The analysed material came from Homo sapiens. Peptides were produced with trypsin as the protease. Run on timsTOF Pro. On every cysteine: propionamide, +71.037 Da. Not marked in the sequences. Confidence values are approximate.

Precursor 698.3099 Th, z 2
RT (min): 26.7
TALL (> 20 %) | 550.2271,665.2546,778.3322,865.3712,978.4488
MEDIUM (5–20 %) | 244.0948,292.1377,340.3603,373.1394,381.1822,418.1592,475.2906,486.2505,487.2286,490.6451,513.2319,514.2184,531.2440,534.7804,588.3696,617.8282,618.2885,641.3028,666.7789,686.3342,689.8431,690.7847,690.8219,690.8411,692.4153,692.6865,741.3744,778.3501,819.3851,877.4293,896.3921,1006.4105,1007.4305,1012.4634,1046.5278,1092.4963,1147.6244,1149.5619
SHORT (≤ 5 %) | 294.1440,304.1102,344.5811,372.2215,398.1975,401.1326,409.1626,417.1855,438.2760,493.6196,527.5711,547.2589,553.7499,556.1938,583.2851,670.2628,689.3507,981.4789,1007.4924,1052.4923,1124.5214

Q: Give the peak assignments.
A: 304.1102 [b3], 401.1326 [b4-NH3], 418.1592 [b4], 513.2319 [b5-H2O], 514.2184 [b5-NH3], 531.2440 [b5], 550.2271 [y4], 665.2546 [y5], 778.3322 [y6], 865.3712 [y7], 978.4488 [y8], 1092.4963 [y9]

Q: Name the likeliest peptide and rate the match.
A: SSENLSLDDCNK - near certain

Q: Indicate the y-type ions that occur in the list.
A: y4, y5, y6, y7, y8 and y9.

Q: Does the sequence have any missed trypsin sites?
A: No.

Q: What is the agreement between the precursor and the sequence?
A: Theory gives m/z 698.3065; the error is then +4.9 ppm.